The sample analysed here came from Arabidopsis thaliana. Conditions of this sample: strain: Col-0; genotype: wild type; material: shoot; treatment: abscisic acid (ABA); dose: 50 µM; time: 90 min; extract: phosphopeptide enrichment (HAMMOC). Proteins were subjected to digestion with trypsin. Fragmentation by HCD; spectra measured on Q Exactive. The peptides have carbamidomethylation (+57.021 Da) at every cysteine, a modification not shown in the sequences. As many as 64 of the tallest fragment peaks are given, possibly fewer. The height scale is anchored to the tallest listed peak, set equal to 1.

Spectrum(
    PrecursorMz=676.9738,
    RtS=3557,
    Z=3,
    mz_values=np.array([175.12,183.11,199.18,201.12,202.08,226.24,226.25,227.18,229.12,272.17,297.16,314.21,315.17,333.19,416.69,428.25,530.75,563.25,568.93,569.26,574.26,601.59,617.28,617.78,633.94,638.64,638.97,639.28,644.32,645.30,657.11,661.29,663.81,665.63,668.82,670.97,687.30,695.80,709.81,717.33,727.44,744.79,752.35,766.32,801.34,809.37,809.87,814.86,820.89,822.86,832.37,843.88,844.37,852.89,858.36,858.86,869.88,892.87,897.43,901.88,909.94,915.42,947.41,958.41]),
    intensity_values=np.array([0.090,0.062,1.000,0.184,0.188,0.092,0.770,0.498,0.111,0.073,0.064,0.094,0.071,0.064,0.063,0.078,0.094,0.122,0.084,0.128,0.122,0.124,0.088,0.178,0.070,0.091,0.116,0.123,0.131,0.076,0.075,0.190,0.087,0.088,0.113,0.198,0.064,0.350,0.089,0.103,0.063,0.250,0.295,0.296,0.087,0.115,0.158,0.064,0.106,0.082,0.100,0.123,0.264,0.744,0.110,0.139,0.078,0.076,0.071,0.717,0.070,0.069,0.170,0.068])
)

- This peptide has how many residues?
  18 amino acid residues.

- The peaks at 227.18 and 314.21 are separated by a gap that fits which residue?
  The gap amounts to 87.03; the matching residue is serine (S) at residue mass 87.03.

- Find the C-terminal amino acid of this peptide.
  R, that is, arginine.

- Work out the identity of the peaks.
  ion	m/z
y1	175.12
y3	333.19
y5	617.28
y7	832.37
y7^2	416.69
y8	947.41
y9^2	530.75
y10^2	574.26
y11^2	617.78
y12^2	661.29
y13^2	744.79
y14^2	801.34
y15^2	858.36
y16^2	901.88
y16^3	601.59
y17^2	958.41
y17^3	639.28
b2	227.18
b3	314.21
b4	428.25
y13-H3PO4^2	695.80
y14-H3PO4^2	752.35
y15-H3PO4^2	809.37
y16-H3PO4^2	852.89
y16-CH4SO^2	869.88
y16-H2O^2	892.87
a2	199.18
parent-H3PO4^3	644.32
parent-H2O^3	670.97
LS-H2O internal	183.11
LS internal	201.12
SN internal	202.08
LD internal	229.12
LSN-H2O internal	297.16
LSN internal	315.17
y15-H3PO4^2 iso1	809.87
y15^2 iso1	858.86

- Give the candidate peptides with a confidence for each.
  LLSNLS(ph)SSSLDTNHM(ox)ASR (prob. 0.95)